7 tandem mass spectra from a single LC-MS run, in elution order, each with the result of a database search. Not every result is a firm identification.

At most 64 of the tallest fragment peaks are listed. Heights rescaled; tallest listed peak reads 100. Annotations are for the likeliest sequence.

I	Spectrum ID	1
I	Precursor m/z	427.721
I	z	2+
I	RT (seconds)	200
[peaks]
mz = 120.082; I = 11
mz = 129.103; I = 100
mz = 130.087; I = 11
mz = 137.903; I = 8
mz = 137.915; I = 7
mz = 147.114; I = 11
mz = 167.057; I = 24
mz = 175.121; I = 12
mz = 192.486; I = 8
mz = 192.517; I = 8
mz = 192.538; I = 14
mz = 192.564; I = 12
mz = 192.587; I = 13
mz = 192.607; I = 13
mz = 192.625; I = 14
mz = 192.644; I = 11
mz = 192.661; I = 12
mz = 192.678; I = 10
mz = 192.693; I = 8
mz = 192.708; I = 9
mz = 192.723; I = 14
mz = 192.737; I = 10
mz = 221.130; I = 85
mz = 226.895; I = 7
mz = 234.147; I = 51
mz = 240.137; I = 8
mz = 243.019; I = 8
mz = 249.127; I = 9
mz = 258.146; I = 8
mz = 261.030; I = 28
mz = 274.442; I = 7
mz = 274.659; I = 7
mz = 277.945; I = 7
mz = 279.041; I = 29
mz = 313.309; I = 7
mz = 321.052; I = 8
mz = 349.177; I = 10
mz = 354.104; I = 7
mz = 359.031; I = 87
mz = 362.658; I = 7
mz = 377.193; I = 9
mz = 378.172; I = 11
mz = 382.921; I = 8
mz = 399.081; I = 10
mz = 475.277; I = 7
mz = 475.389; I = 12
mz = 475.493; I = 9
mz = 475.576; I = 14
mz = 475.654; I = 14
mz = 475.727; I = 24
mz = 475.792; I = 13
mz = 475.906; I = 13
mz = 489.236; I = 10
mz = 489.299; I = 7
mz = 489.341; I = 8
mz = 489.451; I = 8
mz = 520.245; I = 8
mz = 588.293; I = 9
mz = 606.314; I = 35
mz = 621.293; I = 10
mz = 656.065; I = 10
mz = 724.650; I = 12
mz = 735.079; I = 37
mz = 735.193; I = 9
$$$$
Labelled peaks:
y1+: 147.11
y2+: 234.15
y3+: 349.18
y5+: 606.31
y6++: 377.19
b2+: 249.13
b3+: 378.17
b5+: 621.29
y1-H2O+: 129.10
y1-NH3+: 130.09
y5-H2O+: 588.29
b4-NH3+: 489.24
a2+: 221.13
internal-FEKD: 520.25
immonium F: 120.08
Likeliest peptide: TFEKDSK
Confidence in the match: highly likely
Other candidates: none
Calculated monoisotopic mass: 853.4181 Da; Share of listed intensity explained: 37%; From protein: DNA repair endonuclease XPF (ERCC4, Q92889)

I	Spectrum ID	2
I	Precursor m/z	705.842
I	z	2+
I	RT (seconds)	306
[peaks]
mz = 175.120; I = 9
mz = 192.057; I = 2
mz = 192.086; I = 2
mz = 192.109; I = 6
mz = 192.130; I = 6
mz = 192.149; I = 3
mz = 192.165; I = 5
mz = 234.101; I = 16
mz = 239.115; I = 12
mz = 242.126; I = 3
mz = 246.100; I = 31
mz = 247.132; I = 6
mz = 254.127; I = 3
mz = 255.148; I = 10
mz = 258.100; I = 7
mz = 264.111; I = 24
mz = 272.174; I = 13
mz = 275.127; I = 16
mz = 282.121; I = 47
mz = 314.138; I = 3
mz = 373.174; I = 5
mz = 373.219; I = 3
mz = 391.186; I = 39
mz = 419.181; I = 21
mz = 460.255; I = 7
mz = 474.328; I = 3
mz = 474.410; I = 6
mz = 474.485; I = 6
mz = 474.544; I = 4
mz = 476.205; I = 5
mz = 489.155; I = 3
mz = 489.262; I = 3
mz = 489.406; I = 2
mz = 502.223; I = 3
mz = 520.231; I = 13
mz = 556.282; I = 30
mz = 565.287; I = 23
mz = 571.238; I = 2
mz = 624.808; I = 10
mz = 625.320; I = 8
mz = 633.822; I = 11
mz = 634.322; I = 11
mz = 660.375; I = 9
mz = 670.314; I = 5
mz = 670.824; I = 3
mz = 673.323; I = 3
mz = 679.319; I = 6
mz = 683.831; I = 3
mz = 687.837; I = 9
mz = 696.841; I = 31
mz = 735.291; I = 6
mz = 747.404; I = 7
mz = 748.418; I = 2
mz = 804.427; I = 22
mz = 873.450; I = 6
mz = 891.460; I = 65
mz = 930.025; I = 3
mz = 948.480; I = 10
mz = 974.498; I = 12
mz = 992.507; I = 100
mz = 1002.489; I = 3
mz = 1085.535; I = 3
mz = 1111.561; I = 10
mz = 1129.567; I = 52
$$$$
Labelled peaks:
y1+: 175.12
y2+: 272.17
y3+: 373.22
y4+: 460.26
y6+: 660.38
y7+: 747.40
y8+: 804.43
y9+: 891.46
y10+: 992.51
y11+: 1129.57
y11++: 565.29
y12++: 633.82
b3+: 282.12
b4+: 419.18
b5+: 520.23
y2-NH3+: 255.15
y9-H2O+: 873.45
y10-H2O+: 974.50
y11-H2O+: 1111.56
y11-H2O++: 556.28
y12-H2O++: 624.81
b3-H2O+: 264.11
b5-H2O+: 502.22
a3+: 254.13
a4+: 391.19
prec-H2O++: 696.84
internal-HT: 239.12
internal-HH-CO: 247.13
internal-HH: 275.13
y12++ 13C: 634.32
Likeliest peptide: GSHHTSGSSLSTPR
Confidence in the match: almost certain
Other candidates: none
Calculated monoisotopic mass: 1409.6648 Da; Share of listed intensity explained: 77%; From protein: Structure-specific endonuclease subunit SLX4 (SLX4, Q8IY92)

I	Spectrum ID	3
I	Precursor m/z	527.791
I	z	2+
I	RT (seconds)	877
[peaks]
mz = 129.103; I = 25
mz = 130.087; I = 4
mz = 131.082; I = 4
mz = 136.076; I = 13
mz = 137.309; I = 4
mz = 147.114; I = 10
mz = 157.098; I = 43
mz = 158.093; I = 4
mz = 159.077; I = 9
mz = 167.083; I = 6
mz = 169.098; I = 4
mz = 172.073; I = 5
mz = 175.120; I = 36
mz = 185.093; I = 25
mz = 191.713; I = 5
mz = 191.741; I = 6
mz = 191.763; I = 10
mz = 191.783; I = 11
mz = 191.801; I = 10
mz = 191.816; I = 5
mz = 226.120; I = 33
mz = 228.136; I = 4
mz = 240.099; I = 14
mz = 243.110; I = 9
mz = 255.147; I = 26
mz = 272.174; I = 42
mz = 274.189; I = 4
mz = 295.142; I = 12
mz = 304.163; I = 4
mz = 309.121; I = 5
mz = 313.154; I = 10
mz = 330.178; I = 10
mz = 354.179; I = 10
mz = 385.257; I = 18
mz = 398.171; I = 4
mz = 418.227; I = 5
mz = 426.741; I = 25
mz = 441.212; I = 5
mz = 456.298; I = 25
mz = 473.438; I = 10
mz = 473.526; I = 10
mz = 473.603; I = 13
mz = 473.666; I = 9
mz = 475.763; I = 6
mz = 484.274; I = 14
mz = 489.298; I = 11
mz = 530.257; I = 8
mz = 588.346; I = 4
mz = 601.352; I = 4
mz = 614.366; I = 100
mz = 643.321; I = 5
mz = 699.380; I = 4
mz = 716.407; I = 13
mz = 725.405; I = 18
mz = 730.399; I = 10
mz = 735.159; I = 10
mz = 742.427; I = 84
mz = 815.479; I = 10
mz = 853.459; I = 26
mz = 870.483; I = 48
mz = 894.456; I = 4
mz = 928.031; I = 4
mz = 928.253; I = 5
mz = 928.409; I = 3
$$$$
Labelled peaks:
y1+: 175.12
y2+: 272.17
y3+: 385.26
y4+: 456.30
y6+: 614.37
y7+: 742.43
y8+: 870.48
y9++: 484.27
b2+: 185.09
b3+: 313.15
b4+: 441.21
y1-NH3+: 158.09
y2-NH3+: 255.15
y7-NH3+: 725.41
y8-NH3+: 853.46
y8-H2O++: 426.74
y9-NH3++: 475.76
b2-H2O+: 167.08
b3-H2O+: 295.14
a2+: 157.10
internal-SA-CO: 131.08
internal-SA: 159.08
internal-PQ: 226.12
internal-PQQ: 354.18
Likeliest peptide: SPQQSAALPR
Confidence in the match: almost certain
Other candidates: none
Calculated monoisotopic mass: 1053.5567 Da; Share of listed intensity explained: 67%; From protein: Condensin-2 complex subunit H2 (NCAPH2, Q6IBW4)

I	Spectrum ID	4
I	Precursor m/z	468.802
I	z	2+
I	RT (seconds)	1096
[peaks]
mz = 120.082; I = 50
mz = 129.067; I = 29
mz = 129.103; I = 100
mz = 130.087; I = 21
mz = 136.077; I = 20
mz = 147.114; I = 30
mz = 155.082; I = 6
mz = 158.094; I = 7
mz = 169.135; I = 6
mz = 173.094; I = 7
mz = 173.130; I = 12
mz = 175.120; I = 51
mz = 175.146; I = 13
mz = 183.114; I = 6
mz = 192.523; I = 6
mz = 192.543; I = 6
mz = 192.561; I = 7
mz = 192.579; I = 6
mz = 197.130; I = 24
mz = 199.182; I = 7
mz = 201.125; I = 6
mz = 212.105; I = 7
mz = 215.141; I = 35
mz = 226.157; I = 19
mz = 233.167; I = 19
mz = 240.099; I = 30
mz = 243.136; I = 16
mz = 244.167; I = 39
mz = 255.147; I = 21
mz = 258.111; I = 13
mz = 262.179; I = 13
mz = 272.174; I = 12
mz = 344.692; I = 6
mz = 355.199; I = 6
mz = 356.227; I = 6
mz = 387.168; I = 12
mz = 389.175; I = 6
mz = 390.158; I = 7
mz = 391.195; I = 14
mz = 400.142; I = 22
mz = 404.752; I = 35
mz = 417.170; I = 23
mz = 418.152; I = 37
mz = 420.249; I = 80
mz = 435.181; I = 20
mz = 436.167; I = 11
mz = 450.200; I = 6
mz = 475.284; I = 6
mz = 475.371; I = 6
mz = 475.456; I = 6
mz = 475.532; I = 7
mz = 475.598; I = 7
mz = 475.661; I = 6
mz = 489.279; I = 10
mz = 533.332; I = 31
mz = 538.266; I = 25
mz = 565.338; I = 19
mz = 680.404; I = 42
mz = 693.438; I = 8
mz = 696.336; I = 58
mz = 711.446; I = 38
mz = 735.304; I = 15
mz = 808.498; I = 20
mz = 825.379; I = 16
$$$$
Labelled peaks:
y1+: 147.11
y2+: 244.17
y7+: 711.45
y7++: 356.23
y8+: 808.50
y8++: 404.75
b2+: 226.16
b7+: 693.44
y1-H2O+: 129.10
y1-NH3+: 130.09
Likeliest peptide: KPPGSLLPK
Confidence in the match: less likely
Other candidates: none

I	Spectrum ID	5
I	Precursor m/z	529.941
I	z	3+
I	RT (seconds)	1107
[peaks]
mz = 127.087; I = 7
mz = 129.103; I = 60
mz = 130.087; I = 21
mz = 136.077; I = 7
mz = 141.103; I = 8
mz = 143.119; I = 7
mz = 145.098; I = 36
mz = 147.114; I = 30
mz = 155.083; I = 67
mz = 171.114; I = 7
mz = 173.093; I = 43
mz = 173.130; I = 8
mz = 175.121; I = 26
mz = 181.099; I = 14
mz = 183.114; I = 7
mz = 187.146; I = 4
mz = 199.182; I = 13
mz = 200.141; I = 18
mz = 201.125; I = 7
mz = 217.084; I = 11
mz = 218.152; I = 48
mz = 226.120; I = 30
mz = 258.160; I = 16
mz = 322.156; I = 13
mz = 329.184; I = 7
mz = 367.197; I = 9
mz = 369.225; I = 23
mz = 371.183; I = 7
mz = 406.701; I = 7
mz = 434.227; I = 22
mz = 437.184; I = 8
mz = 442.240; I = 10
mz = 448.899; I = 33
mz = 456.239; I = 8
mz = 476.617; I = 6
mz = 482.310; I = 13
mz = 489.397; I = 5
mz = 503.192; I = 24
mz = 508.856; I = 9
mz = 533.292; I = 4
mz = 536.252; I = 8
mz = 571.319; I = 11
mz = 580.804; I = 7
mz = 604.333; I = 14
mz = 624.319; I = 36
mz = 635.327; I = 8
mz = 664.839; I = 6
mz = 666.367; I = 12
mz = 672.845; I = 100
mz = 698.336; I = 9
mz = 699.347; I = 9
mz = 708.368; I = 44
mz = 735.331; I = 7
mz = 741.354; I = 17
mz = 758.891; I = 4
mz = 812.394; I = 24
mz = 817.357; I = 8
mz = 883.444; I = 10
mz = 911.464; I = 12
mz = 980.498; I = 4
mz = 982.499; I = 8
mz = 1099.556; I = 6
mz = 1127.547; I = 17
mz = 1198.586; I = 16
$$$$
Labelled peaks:
y1+: 147.11
y2+: 218.15
y4+: 434.23
y5+: 533.29
y6+: 604.33
y11++: 580.80
y12++: 624.32
y13++: 672.85
y13+++: 448.90
y14++: 708.37
y15++: 758.89
b2+: 173.09
y1-H2O+: 129.10
y1-NH3+: 130.09
y2-H2O+: 200.14
y2-NH3+: 201.13
y3-H2O+: 329.18
b2-H2O+: 155.08
b3-H2O+: 226.12
b7-NH3+: 666.37
a2+: 145.10
internal-AV-CO: 143.12
internal-AV: 171.11
internal-SE: 217.08
Likeliest peptide: ATAPSVRGEDAVSEAK
Confidence in the match: almost certain
Other candidates: none
Calculated monoisotopic mass: 1586.7900 Da; Share of listed intensity explained: 61%; From protein: Regulator of telomere elongation helicase 1 (RTEL1, Q9NZ71)

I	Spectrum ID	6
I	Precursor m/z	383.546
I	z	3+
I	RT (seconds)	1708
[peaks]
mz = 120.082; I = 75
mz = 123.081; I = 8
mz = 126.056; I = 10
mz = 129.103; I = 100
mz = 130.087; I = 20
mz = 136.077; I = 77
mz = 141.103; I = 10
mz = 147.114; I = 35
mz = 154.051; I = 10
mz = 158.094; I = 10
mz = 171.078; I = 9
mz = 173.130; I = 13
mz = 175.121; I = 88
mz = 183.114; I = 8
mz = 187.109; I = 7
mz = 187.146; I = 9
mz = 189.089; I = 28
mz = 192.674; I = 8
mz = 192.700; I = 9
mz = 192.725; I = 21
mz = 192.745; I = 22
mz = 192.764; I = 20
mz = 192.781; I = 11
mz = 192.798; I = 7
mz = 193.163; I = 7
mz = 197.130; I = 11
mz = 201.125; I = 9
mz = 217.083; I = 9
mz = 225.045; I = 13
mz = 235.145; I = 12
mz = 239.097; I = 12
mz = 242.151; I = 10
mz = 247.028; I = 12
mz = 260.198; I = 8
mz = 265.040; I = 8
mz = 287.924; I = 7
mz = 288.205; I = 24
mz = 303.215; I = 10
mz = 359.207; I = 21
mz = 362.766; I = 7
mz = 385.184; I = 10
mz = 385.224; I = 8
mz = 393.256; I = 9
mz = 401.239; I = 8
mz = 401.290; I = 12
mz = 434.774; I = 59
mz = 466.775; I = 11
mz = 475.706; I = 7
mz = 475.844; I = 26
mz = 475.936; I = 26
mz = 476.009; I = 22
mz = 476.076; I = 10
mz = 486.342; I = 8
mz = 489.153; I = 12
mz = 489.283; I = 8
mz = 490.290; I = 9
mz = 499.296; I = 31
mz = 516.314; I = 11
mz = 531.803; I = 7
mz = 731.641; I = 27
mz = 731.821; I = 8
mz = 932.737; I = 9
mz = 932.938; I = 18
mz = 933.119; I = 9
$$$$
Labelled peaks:
y1+: 175.12
y2+: 288.21
y3+: 401.29
y4+: 516.31
y6++: 393.26
y7++: 466.78
b2+: 217.08
y1-NH3+: 158.09
y4-NH3+: 499.30
y7-CH4SO++: 434.77
a2+: 189.09
internal-LRD: 385.22
Likeliest peptide: SEM(ox)LRDIIR
Confidence in the match: almost certain
Other candidates: none
Calculated monoisotopic mass: 1147.6019 Da; Share of listed intensity explained: 26%; From protein: Melanoma-associated antigen D1 (MAGED1, Q9Y5V3)

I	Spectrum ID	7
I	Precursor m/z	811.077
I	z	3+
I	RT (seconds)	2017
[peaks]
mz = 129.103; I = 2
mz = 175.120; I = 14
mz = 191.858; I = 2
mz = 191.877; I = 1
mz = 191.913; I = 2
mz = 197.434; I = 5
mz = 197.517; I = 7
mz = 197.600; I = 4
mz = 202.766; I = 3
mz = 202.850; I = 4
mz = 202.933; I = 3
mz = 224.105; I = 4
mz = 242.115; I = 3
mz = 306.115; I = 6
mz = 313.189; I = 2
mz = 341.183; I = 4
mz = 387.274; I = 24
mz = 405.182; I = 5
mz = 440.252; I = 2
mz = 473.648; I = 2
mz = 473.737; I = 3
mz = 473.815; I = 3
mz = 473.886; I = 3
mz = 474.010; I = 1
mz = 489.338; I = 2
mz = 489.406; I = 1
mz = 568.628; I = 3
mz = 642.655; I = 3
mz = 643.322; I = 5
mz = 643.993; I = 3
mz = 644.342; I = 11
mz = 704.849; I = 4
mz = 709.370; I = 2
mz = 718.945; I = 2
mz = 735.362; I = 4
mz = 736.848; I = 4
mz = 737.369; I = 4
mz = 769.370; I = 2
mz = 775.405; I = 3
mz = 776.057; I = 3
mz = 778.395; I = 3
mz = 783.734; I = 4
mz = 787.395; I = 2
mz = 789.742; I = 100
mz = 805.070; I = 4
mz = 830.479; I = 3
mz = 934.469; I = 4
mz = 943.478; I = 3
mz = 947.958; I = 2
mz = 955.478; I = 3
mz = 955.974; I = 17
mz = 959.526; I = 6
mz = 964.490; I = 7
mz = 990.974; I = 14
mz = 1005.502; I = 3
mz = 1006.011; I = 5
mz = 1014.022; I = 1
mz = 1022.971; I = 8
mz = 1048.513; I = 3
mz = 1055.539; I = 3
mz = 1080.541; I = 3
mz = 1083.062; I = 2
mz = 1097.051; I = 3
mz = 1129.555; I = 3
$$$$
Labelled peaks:
y1+: 175.12
y3+: 387.27
y7+: 830.48
y8+: 959.53
y11++: 644.34
y16++: 964.49
y17++: 1014.02
y18+++: 709.37
y20+++: 787.40
b3+: 306.12
b4+: 405.18
b13++: 736.85
b18++: 1022.97
y13-NH3++: 778.40
y16-H2O++: 955.48
y16-NH3++: 955.97
y17-NH3++: 1005.50
b3-CH4SO+: 242.12
b4-CH4SO+: 341.18
b5-CH4SO+: 440.25
b10-CH4SO+: 1080.54
prec-CH4SO+++: 789.74
prec-H2O+++: 805.07
y17-NH3++ 13C: 1006.01
Likeliest peptide: ASM(ox)VVPEEREGRDETNLDLVR
Confidence in the match: highly likely
Other candidates: none
Calculated monoisotopic mass: 2430.1809 Da; Share of listed intensity explained: 65%; From protein: DNA repair endonuclease XPF (ERCC4, Q92889)

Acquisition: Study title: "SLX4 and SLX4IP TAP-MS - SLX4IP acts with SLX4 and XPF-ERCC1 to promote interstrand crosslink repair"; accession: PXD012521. The sample was taken from Homo sapiens. Tandem affinity purification–mass spectrometry was used to identify interaction partners of SLX4IP and SLX4 in interstrand crosslink repair. HEK293T cells stably expressed SFB-tagged SLX4IP (C-terminal tag) or SLX4 (N- or C-terminal tag), either untreated or treated with mitomycin C; one purification per condition. The sample: strain: HEK293T; material: cells; treatment: untreated; extract: tandem affinity purification (streptavidin and S-protein beads). Protein cleavage by trypsin. The fragmentation method was HCD, and the measurements were made on Q Exactive.